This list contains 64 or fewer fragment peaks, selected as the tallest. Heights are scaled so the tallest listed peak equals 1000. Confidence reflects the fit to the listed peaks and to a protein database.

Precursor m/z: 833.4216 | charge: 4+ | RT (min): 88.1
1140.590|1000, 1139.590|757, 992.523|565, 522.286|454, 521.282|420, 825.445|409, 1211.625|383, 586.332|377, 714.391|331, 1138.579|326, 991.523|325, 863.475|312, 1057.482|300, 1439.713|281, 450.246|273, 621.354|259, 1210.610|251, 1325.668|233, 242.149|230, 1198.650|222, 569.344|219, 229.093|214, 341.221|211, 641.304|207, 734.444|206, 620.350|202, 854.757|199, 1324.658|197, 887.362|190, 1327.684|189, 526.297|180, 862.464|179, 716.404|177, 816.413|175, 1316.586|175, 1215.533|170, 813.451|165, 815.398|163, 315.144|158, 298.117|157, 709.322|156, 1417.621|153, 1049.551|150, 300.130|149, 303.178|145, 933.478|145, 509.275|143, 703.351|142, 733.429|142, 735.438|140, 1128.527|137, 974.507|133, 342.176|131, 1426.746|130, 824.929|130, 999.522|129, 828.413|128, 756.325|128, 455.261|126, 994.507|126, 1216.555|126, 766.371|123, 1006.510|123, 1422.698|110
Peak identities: 641.304 (y5); 756.325 (y6); 887.362 (y7); 1057.482 (y9); 1128.527 (y10); 1215.533 (y11); 1316.586 (y12); 1417.621 (y13); 709.322 (y13++); 815.398 (y15++); 854.757 (y23+++); 315.144 (b2); 298.117 (b2-NH3); 999.522 (b17-NH3++); 1049.551 (b18-H2O++)
Assignment: WQNNLLPSRQFGFIVLTTSAGIMDHEEAR (confidence 0.90)
PTMs: none | Molecular formula: C148H228N42O44S | Monoisotopic mass: 3329.6615 Da | Share of listed intensity explained: 18% | Bond coverage: 11 of 28 | Protein: Small ribosomal subunit protein uS8 (RPS15A, P62244) | Taxon: Homo sapiens | Neutral mass: 3329.657 Da | Residues whose order the peaks leave open: W1-Q2, N3-L6, P7-I14, V15-L16, G21-I22, H25-R29
Likely co-fragmented peptide: LLNNAFEELVAFQR, 2+, precursor 832.44. Ions: 303.178 (y2); 450.246 (y3); 455.261 (b4); 521.282 (y4); 526.297 (b5); 620.350 (y5); 733.429 (y6); 991.523 (y8); 1138.579 (y9)

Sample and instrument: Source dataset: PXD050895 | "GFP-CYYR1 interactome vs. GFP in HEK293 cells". The material is from Homo sapiens. The protease used was trypsin. Precursors were fragmented using HCD; instrument: Q Exactive HF-X.